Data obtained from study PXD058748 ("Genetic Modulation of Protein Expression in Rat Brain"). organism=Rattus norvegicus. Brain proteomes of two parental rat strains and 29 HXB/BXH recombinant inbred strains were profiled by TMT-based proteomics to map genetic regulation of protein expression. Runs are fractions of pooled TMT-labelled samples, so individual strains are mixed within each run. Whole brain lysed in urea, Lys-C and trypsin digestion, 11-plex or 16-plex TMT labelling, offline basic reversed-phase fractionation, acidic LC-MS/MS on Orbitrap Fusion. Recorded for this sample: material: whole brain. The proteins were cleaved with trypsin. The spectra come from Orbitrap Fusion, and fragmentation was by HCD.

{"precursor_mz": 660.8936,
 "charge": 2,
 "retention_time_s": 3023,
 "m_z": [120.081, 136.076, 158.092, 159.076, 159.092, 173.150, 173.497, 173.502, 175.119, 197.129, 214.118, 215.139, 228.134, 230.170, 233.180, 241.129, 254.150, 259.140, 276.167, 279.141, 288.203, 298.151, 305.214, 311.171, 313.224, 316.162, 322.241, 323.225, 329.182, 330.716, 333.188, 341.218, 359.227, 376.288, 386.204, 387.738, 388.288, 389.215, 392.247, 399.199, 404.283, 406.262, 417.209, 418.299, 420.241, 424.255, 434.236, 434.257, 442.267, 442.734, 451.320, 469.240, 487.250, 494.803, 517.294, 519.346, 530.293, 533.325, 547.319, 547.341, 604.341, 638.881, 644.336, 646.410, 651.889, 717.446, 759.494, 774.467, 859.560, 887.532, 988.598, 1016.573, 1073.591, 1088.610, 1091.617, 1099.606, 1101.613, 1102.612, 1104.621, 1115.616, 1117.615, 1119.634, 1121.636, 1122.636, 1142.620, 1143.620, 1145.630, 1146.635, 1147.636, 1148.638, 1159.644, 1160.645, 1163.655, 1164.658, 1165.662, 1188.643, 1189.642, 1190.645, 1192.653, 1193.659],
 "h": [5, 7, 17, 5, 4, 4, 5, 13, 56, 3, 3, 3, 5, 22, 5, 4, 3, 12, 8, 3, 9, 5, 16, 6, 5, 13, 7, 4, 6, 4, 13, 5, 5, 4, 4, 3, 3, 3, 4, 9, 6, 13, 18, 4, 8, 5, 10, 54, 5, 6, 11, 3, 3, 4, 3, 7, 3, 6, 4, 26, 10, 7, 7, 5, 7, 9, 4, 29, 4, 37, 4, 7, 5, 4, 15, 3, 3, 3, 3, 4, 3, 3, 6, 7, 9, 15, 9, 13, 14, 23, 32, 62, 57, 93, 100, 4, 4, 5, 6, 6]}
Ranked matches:
1) [TMTpro]-EILGGLTGTR (99%)
Modified residues: a TMTpro tag on the N-terminus
Molecular formula: C51[13C]7H102N14[15N]2O18
Theoretical neutral mass: 1319.7734 Da
Share of listed intensity explained: 34%
Backbone bonds with an ion: 8 of 9
Protein's organism: Rattus norvegicus
Measured neutral mass: 1319.773 Da
Residues the ladder does not order: L3-G4
Matched peaks:
- y1, 175.119
- b1, 434.257
- y9, 887.532
- b5, 774.467
- b2, 547.341
- y4-NH3, 417.209
- y1-NH3, 158.092
- tag ion, 305.214
- y3, 333.188
- a1, 406.262
- y3-NH3, 316.162
- y2-NH3, 259.140
- y4, 434.236
- y6, 604.341
- b4, 717.446
- y2, 276.167
- y7-NH3, 644.336
- a2, 519.346
- prec-H2O++, 651.889
- int. GGLT, 329.182
- int. ILGG, 341.218
- int. LGG, 228.134
- y5, 547.319
- b7, 988.598
- y5-NH3, 530.293